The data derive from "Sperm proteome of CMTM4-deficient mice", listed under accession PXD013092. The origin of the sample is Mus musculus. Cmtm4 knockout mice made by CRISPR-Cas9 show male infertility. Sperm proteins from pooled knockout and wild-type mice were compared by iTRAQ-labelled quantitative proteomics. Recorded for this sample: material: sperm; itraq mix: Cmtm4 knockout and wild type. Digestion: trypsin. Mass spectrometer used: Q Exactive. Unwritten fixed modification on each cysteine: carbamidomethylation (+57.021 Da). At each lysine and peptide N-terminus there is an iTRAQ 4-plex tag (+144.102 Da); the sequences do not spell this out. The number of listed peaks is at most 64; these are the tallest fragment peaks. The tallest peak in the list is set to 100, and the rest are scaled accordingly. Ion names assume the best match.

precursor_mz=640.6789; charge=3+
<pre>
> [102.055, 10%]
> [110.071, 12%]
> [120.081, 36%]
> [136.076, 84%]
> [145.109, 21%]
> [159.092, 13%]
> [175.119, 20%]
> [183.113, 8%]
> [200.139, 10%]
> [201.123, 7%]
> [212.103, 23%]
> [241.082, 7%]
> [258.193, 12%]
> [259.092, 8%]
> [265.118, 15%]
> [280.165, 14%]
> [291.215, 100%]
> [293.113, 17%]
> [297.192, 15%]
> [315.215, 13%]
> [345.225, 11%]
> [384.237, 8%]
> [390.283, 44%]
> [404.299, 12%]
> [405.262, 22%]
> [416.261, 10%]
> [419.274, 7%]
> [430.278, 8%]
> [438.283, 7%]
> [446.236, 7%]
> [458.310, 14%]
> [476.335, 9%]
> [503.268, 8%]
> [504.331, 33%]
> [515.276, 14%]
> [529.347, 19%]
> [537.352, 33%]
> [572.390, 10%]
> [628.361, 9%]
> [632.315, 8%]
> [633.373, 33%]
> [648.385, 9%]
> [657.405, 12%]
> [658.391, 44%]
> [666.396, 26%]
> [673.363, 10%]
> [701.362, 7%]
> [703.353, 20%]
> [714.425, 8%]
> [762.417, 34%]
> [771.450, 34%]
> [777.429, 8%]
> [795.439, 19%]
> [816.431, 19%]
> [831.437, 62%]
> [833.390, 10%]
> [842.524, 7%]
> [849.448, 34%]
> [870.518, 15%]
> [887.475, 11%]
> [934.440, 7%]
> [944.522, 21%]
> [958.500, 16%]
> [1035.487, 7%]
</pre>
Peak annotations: y1 +K at 291.215; y2 +V at 390.283; y3 +F at 537.352; y4 +E at 666.396; y5 +E at 795.439; y6 +Y at 958.500; b1 +I at 258.193; b2 +F at 405.262; b3 +V at 504.331; b4 +E at 633.373; b5 +E at 762.417; b6 +S at 849.448; y4-H2O at 648.385; y5-H2O at 777.429; b6-H2O at 831.437; b7-H2O at 944.522; a3 at 476.335; int SI-H2O at 183.113; int SI at 201.123; int EE-H2O at 241.082; int EE at 259.092; int YE-CO at 265.118; int YE at 293.113; imm(E) at 102.055; imm(F) at 120.081; imm(Y) at 136.076; cleaved tag at 145.109
Proposed peptide: IFVEESIYEEFVK, firm
PTMs: only the fixed ones
Theoretical neutral mass: 1919.0172 Da
Error: -1.2 ppm
Bonds covered: 12 of 12
From protein: Retinal dehydrogenase 2 (Aldh1a2, Q62148)
Species: Mus musculus
Observed mass: 1919.015 Da
Residues whose order the peaks leave open: none